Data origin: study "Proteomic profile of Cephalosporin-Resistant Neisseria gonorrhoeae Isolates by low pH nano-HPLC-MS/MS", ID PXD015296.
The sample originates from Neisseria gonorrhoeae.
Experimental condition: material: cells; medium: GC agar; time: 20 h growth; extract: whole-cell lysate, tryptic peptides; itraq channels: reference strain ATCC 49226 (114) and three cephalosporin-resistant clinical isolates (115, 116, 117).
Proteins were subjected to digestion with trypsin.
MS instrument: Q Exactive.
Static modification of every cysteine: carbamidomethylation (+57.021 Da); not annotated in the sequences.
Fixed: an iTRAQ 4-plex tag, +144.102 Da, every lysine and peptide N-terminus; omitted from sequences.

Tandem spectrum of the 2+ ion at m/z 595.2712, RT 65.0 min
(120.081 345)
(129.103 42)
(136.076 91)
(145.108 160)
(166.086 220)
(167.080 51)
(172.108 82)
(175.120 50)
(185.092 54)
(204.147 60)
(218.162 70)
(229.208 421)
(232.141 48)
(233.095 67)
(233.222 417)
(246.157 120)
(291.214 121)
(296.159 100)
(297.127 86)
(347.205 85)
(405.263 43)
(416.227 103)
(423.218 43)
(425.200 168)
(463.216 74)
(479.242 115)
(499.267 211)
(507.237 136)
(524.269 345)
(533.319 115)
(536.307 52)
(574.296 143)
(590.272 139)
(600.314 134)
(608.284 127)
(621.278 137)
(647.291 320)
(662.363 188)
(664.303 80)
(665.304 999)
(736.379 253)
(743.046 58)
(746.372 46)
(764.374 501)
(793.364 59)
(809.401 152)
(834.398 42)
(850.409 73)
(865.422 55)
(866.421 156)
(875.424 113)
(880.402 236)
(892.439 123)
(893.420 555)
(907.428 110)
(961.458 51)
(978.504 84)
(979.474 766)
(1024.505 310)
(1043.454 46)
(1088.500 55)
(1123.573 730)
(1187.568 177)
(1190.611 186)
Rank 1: TTCTGVEMF
Est. probability: 99%
Molecular formula: C47[13C]3H80N11[15N]O17S2
Calculated mass: 1188.5277 Da
Error: +0.1 ppm
Share of listed intensity explained: 38%
Bond coverage: 8 of 8
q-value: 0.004
Observed mass: 1188.528 Da
Cleavage: one end was not made by the enzyme
Peak labels:
(120.081 345) <F immonium>
(129.103 42) <?>
(136.076 91) <?>
(145.108 160) <tag ion>
(166.086 220) <y1>
(167.080 51) <?>
(172.108 82) <?>
(175.120 50) <?>
(185.092 54) <?>
(204.147 60) <?>
(218.162 70) <a1>
(229.208 421) <?>
(232.141 48) <?>
(233.095 67) <?>
(233.222 417) <?>
(246.157 120) <b1>
(291.214 121) <?>
(296.159 100) <?>
(297.127 86) <y2>
(347.205 85) <b2>
(405.263 43) <?>
(416.227 103) <?>
(423.218 43) <?>
(425.200 168) <?>
(463.216 74) <?>
(479.242 115) <a3>
(499.267 211) <?>
(507.237 136) <b3>
(524.269 345) <?>
(533.319 115) <?>
(536.307 52) <?>
(574.296 143) <?>
(590.272 139) <b4-H2O>
(600.314 134) <?>
(608.284 127) <b4>
(621.278 137) <?>
(647.291 320) <b5-H2O>
(662.363 188) <?>
(664.303 80) <?>
(665.304 999) <b5>
(736.379 253) <a6>
(743.046 58) <?>
(746.372 46) <?>
(764.374 501) <b6>
(793.364 59) <?>
(809.401 152) <?>
(834.398 42) <?>
(850.409 73) <?>
(865.422 55) <a7>
(866.421 156) <?>
(875.424 113) <?>
(880.402 236) <?>
(892.439 123) <?>
(893.420 555) <b7>
(907.428 110) <?>
(961.458 51) <?>
(978.504 84) <?>
(979.474 766) <?>
(1024.505 310) <?>
(1043.454 46) <?>
(1088.500 55) <?>
(1123.573 730) <?>
(1187.568 177) <?>
(1190.611 186) <?>